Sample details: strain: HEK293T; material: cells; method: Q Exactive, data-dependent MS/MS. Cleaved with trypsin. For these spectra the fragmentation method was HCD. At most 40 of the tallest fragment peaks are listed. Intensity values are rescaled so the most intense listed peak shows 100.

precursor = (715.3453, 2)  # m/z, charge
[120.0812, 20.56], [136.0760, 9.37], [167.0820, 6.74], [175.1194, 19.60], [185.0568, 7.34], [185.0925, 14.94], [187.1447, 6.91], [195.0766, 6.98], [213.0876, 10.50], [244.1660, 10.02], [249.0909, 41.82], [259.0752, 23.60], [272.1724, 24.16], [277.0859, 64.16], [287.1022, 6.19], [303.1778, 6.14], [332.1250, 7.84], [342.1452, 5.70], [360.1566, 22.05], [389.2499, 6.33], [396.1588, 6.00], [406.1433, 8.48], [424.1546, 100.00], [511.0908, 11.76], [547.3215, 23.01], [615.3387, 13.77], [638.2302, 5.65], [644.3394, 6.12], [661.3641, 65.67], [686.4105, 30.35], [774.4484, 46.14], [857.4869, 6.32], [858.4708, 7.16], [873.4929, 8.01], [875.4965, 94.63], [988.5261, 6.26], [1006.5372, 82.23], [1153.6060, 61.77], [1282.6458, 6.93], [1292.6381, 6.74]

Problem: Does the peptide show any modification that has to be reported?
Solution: Yes, specifically oxidation on M1.

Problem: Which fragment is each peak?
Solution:
- y_1, 175.1194
- y_3, 389.2499
- y_5, 547.3215
- y_6, 661.3641
- y_7, 774.4484
- y_8, 875.4965
- y_9, 1006.5372
- y_10, 1153.6060
- y_11, 1282.6458
- b_2, 277.0859
- b_3, 424.1546
- y_6-NH3, 644.3394
- y_8-H2O, 857.4869
- y_8-NH3, 858.4708
- y_9-H2O, 988.5261
- b_2-CH4SO, 213.0876
- b_2-H2O, 259.0752
- b_3-CH4SO, 360.1566
- b_3-H2O, 406.1433
- b_5-H2O, 638.2302
- a_2, 249.0909
- a_3, 396.1588
- Imm-F, 120.0812

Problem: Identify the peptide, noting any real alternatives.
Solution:
* M[Oxidation]EFMTINGTTLR | 0.99

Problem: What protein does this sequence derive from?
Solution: DNA mismatch repair protein Msh3 (MSH3, P20585), residues 532 to 543.